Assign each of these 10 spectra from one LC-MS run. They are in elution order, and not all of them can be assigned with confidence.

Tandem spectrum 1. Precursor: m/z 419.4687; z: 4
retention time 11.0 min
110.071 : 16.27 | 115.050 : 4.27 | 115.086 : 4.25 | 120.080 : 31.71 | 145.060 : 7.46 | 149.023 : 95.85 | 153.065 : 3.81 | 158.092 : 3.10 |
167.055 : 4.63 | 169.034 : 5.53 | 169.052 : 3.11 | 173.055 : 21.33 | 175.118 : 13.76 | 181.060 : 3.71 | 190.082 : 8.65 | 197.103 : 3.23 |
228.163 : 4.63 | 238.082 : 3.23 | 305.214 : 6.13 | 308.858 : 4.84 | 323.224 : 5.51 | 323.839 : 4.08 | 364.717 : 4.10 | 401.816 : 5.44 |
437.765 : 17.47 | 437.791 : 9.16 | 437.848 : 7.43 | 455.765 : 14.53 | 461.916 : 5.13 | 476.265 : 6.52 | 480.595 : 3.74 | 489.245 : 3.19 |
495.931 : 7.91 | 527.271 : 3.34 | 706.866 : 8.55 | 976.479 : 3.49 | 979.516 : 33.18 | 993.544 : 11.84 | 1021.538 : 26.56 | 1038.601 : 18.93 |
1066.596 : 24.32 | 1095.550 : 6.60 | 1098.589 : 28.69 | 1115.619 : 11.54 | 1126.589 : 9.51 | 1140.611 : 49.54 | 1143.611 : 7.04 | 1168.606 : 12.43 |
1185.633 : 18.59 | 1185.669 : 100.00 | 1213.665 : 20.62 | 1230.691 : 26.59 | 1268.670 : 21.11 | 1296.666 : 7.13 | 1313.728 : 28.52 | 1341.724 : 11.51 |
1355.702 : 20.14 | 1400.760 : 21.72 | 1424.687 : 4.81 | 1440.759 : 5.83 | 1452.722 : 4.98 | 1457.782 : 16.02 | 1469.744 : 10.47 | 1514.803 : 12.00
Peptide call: no confident match

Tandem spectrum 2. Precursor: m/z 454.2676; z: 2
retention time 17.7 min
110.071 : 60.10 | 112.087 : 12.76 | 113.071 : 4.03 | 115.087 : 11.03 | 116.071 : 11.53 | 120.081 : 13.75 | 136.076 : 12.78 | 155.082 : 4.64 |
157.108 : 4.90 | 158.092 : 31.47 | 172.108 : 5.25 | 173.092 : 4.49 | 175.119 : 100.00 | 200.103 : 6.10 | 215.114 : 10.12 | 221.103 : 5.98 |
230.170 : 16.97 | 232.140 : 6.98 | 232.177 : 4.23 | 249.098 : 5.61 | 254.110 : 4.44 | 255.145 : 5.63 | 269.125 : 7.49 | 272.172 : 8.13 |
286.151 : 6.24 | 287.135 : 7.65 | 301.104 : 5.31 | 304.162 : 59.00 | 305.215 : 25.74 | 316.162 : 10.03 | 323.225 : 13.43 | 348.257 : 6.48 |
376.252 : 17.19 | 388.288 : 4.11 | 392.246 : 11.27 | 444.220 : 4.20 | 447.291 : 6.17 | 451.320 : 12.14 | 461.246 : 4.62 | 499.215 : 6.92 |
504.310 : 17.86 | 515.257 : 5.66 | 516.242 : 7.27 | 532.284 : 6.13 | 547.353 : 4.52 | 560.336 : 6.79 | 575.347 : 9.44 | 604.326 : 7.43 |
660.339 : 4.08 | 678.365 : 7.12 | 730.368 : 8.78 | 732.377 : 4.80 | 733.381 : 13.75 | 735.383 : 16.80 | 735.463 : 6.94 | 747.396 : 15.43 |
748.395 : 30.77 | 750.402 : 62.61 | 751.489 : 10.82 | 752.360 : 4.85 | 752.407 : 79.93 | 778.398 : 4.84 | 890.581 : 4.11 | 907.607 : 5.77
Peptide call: [TMTpro]-AAGATGR
Confidence in the match: 0.85
Explained peaks: 112.087 [imm(R-17)], 157.108 [y1-18], 158.092 [y1-17], 175.119 [y1], 200.103 [int. AGA], 215.114 [y2-17], 232.140 [y2], 287.135 [int. GATG], 305.215 [cleaved tag], 316.162 [y3-17], 348.257 [a1], 376.252 [b1], 444.220 [y5-17], 447.291 [b2], 461.246 [y5], 504.310 [b3], 515.257 [y6-17], 532.284 [y6], 547.353 [a4], 575.347 [b4]

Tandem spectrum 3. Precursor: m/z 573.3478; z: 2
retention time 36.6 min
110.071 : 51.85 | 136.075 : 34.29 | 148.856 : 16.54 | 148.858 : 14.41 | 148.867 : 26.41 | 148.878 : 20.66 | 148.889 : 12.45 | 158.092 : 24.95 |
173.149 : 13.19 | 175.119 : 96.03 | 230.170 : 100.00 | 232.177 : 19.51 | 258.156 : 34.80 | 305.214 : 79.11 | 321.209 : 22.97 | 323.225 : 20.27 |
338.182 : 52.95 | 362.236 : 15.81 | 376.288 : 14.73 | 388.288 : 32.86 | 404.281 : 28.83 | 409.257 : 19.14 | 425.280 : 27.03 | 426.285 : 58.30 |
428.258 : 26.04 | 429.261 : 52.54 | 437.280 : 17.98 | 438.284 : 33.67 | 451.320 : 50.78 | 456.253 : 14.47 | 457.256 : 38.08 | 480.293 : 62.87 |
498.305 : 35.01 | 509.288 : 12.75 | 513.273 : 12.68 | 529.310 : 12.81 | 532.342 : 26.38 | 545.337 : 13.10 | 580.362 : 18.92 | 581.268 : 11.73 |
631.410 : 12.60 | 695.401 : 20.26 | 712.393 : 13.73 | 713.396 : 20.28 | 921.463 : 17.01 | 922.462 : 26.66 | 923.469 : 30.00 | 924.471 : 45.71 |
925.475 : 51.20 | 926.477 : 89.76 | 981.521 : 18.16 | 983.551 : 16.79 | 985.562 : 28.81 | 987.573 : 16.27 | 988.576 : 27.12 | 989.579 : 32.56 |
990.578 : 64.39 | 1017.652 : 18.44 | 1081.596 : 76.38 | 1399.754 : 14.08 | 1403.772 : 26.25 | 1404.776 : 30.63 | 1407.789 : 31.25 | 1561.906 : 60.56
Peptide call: no confident match

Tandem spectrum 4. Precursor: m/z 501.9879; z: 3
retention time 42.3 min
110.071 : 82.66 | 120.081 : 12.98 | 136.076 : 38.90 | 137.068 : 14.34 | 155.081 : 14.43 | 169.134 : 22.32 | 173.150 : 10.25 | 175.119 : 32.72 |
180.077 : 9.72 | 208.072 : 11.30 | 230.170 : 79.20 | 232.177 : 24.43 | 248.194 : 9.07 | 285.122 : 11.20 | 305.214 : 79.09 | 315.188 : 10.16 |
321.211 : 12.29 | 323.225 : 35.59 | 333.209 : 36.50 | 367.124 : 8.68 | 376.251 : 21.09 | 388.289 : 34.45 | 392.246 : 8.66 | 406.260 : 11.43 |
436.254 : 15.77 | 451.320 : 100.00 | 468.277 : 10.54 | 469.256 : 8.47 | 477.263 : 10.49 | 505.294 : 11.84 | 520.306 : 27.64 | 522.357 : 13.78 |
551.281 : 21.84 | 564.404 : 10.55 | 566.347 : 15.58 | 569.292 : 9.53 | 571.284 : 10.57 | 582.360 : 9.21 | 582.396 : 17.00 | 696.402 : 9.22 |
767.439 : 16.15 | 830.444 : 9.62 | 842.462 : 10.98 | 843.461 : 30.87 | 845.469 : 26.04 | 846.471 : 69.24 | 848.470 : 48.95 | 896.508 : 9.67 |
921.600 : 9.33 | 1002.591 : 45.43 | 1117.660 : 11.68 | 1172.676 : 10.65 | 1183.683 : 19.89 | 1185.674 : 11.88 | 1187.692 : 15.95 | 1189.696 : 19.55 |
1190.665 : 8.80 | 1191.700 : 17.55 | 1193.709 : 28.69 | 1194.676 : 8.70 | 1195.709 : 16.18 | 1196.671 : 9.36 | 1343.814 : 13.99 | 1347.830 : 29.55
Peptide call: not identified

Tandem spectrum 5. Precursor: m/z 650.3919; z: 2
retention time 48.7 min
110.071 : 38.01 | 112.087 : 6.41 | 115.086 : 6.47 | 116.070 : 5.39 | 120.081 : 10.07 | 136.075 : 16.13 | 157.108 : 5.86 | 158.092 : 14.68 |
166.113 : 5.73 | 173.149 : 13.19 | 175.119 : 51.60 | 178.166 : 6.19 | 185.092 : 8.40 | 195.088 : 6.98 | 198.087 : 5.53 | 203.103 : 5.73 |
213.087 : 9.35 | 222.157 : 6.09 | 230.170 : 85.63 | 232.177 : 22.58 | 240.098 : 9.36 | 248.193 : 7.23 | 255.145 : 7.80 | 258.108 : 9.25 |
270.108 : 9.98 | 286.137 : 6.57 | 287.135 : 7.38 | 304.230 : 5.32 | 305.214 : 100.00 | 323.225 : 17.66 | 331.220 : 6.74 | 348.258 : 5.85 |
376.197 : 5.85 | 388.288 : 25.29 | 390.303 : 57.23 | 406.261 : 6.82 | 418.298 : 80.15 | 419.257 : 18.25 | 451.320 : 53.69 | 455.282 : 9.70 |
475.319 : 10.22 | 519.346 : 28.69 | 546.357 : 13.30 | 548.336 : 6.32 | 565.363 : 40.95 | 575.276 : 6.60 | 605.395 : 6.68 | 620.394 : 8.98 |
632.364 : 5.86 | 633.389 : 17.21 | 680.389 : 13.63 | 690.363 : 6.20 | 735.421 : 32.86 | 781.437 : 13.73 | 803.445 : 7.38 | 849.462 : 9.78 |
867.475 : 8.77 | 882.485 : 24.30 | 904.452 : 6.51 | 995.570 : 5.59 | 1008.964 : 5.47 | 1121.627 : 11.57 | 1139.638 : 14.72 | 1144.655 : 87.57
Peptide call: unidentified

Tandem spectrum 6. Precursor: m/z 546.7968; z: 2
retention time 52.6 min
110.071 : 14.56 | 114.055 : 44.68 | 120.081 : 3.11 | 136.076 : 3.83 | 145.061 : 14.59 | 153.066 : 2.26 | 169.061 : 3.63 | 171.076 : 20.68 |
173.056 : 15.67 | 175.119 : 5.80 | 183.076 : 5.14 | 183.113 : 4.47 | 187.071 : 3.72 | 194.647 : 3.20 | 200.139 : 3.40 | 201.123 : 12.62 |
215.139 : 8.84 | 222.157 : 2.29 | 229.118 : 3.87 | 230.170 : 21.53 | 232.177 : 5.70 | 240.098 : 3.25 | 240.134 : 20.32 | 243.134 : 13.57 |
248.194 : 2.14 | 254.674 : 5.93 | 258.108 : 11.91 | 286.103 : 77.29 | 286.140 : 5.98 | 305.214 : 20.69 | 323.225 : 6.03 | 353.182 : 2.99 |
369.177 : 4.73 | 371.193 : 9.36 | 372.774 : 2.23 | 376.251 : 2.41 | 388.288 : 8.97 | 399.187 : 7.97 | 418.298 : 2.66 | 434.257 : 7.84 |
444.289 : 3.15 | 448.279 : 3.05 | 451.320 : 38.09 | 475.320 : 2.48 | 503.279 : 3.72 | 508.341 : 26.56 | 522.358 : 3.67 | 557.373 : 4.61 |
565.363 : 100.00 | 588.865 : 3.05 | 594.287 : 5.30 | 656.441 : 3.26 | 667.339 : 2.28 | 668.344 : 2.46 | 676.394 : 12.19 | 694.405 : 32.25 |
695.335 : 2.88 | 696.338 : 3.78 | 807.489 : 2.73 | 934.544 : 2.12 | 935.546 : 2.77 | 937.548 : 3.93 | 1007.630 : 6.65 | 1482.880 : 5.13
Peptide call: [Acetyl]-AGDLEGGK[TMTpro]
Confidence in the match: 0.95
Explained peaks: 114.055 [b1], 145.061 [int. GD-28], 153.066 [b2-18], 169.061 [int. EG-18], 171.076 [b2], 173.056 [int. GD], 187.071 [int. EG], 201.123 [int. DL-28], 215.139 [int. LE-28], 229.118 [int. DL], 243.134 [int. LE], 258.108 [a3], 286.103 [b3], 286.140 [int. GDL], 305.214 [cleaved tag], 371.193 [a4], 399.187 [b4], 451.320 [y1], 508.341 [y2], 565.363 [y3], 676.394 [y4-18], 694.405 [y4], 807.489 [y5]

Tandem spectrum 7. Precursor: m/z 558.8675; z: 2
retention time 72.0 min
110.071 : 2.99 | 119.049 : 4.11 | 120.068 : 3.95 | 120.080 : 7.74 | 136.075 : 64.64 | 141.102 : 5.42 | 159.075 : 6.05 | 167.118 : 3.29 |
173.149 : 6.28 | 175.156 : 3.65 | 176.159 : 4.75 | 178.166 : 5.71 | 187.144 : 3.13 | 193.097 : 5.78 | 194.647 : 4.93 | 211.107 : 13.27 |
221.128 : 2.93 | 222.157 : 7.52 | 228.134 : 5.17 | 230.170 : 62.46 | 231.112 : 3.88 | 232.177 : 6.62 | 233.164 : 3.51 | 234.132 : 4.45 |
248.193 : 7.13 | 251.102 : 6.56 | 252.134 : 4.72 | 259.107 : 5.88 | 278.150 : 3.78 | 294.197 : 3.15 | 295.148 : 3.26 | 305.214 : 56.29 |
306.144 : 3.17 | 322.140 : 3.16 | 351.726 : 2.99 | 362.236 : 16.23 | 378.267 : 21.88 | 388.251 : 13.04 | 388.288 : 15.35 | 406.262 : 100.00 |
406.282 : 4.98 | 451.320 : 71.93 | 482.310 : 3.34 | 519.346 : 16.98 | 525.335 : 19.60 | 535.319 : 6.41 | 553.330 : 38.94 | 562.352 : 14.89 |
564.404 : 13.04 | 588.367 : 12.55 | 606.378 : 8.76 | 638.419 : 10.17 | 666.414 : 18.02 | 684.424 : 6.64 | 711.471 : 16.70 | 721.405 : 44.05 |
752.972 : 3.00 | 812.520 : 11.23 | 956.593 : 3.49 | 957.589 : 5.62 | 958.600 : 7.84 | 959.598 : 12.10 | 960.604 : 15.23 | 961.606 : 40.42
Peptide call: no reliable match

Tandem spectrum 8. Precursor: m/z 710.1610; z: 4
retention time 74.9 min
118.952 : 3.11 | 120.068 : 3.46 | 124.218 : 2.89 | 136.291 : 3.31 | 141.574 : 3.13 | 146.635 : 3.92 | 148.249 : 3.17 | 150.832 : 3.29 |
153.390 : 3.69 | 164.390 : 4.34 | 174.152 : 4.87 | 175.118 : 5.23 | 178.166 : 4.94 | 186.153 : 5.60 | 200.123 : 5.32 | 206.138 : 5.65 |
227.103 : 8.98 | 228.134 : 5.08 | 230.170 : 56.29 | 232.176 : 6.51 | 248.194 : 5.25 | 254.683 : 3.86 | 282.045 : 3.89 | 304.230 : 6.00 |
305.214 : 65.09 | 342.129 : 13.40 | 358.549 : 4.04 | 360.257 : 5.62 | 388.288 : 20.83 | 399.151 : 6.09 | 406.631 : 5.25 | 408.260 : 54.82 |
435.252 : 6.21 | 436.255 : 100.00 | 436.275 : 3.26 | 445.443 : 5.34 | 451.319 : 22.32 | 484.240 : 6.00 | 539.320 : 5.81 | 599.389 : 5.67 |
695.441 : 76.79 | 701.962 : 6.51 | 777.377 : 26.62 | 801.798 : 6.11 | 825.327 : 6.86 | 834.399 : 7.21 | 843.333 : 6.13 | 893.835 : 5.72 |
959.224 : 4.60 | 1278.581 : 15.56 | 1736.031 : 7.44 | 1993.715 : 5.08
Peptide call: [TMTpro]-MPEDGLSEDK[TMTpro]K[TMTpro]PFK[TMTpro]
Confidence in the match: 0.90
Explained peaks: 227.103 [int. PE], 305.214 [cleaved tag], 342.129 [int. PED], 399.151 [int. PEDG], 408.260 [a1], 436.255 [b1], 451.319 [y1], 695.441 [y3], 777.377 [b4], 834.399 [b5], 1278.581 [b9]

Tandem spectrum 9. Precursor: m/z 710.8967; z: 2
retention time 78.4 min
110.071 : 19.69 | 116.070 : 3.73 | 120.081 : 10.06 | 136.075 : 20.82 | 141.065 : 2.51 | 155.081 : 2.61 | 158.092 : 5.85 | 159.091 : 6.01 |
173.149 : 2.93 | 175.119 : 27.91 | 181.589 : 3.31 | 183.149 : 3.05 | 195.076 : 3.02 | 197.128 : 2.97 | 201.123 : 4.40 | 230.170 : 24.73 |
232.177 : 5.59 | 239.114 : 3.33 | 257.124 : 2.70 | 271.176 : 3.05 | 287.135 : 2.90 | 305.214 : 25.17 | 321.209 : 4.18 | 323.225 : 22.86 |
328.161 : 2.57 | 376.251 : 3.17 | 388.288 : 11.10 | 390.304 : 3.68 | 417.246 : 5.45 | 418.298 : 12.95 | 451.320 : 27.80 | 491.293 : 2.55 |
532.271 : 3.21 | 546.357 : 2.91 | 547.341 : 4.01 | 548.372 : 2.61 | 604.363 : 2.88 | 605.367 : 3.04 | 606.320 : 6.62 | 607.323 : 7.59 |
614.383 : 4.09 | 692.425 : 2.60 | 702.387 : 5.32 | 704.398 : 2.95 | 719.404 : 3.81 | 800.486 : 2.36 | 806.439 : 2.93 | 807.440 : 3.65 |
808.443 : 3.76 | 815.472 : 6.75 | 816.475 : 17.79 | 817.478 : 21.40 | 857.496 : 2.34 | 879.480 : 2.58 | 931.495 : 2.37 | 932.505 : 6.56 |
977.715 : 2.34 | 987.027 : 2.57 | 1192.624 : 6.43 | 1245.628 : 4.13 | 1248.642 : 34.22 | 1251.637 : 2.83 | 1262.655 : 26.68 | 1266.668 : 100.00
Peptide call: [TMTpro]-WDLSAQQIR
Confidence in the match: 0.70
Explained peaks: 158.092 [y1-17], 159.091 [imm(W)], 175.119 [y1], 271.176 [y2-17], 305.214 [cleaved tag], 491.293 [b1], 606.320 [b2], 702.387 [y6], 719.404 [b3], 806.439 [b4], 815.472 [y7]

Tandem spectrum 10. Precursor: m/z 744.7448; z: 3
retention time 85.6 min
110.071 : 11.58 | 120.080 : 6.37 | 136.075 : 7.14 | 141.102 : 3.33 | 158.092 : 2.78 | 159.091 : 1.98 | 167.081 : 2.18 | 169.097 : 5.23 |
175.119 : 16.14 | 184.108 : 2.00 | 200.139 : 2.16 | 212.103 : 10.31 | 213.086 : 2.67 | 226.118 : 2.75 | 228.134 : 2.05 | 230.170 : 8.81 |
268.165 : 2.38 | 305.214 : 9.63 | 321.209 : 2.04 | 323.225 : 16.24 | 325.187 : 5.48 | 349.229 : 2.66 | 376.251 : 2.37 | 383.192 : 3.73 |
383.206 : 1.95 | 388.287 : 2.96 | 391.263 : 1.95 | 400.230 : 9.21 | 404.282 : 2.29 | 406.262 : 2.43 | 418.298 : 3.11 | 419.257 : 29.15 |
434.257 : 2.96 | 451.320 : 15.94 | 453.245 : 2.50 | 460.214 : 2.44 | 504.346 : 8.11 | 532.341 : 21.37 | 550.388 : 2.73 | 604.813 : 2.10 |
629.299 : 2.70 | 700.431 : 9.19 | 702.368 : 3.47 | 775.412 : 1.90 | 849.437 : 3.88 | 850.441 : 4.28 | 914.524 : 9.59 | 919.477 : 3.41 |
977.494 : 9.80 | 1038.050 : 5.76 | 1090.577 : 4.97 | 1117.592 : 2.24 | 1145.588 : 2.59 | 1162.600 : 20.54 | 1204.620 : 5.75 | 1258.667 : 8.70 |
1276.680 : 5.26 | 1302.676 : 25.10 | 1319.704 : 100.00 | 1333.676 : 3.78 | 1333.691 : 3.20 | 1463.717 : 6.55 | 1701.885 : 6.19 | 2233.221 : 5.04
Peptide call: [TMTpro]-NIPAVDPNLQFYRPQR
Confidence in the match: 0.90
Explained peaks: 120.080 [imm(F)], 136.075 [imm(Y)], 158.092 [y1-17], 175.119 [y1], 268.165 [int. PAV], 305.214 [cleaved tag], 325.187 [int. PNL], 383.192 [int. PAVD], 383.206 [y3-17], 391.263 [a1], 400.230 [y3], 419.257 [b1], 453.245 [int. PNLQ], 504.346 [a2], 532.341 [b2], 700.431 [b4], 702.368 [y5-17], 849.437 [y6-17], 914.524 [b6], 977.494 [y7-17], 1090.577 [y8-17], 1204.620 [y9-17]

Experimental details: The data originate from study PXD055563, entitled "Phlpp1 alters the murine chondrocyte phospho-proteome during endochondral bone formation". This one is from Mus musculus. Conditions of this sample: material: chondrocytes; extract: total protein (unenriched); fraction: 08. Digestion was done with trypsin. The data come from Orbitrap Fusion Lumos.